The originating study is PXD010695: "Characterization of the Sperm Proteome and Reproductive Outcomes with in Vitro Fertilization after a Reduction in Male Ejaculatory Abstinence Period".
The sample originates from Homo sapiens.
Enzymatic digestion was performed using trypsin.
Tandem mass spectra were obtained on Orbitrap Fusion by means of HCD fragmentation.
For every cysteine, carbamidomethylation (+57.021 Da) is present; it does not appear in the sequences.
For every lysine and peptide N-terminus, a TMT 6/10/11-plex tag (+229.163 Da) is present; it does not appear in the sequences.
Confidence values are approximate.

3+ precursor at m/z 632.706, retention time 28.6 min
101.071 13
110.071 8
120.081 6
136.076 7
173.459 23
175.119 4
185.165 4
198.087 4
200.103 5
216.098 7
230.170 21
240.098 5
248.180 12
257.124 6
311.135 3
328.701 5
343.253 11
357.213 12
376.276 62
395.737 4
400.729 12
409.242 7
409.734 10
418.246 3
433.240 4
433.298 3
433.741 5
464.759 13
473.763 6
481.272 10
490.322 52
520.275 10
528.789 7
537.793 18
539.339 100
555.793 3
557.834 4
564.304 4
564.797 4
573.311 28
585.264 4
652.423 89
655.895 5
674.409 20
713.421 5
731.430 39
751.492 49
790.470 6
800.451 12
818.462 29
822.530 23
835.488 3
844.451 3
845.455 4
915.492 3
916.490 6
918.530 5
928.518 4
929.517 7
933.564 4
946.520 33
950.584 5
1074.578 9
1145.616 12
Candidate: LFPSGSQQAVLYK
Confidence: very strong
Molecular formula: C83[13C]8H144N18[15N]2O23
Matched intensity: 71%
Bonds covered: 11 of 12
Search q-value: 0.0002
Protein match: Protein disulfide-isomerase-like protein of the testis (PDILT, Q8N807)
Organism: Homo sapiens
Annotation:
y1: 376.276
y2: 539.339
y3: 652.423
y4: 751.492
y5: 822.530
y6: 950.584
b1: 343.253
b2: 490.322
b4: 674.409
b5: 731.430
b6: 818.462
b7: 946.520
b8: 1074.578
b9: 1145.616
y6-17: 933.564
b5-18: 713.421
b6-18: 800.451
b7-18: 928.518
a6: 790.470
a7: 918.530
int. SQ-18: 198.087
int. QA: 200.103
int. SQ: 216.098
int. QQ: 257.124
int. PSGSQQ: 585.264
Q immonium: 101.071
F immonium: 120.081
Y immonium: 136.076
intact tag: 230.170